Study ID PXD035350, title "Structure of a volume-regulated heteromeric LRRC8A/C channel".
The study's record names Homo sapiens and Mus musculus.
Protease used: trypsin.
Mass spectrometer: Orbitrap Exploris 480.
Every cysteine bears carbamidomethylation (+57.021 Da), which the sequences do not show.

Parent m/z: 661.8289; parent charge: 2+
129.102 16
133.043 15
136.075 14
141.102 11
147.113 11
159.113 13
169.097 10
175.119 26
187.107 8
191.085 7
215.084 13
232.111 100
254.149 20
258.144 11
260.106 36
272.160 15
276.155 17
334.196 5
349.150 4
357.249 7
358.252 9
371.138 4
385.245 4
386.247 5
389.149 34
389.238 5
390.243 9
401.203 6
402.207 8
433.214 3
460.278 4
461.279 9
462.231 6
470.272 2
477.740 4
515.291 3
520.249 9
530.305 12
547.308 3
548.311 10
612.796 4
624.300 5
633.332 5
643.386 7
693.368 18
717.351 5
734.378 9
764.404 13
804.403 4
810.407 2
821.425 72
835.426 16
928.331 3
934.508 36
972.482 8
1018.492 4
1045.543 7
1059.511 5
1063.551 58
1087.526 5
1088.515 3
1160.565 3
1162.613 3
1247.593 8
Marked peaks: 232.111 a2 | 821.425 y8 | 1063.551 y10 | 260.106 b2 | 934.508 y9 | 389.149 b3 | 175.119 y1 | 693.368 y6 | 133.043 a1 | 136.075 Y immonium | 764.404 y7 | 530.305 y5 | 1045.543 y10-18 | 349.150 YGQ internal | 371.138 b3-18 | 804.403 y8-17 | 1162.613 y11
Call: CVELGAYGQAVR (confidence 99%)
Molecular formula: C56H91N17O18S | Theoretical neutral mass: 1321.6449 Da | Error: -1.2 ppm | Explained intensity: 56% | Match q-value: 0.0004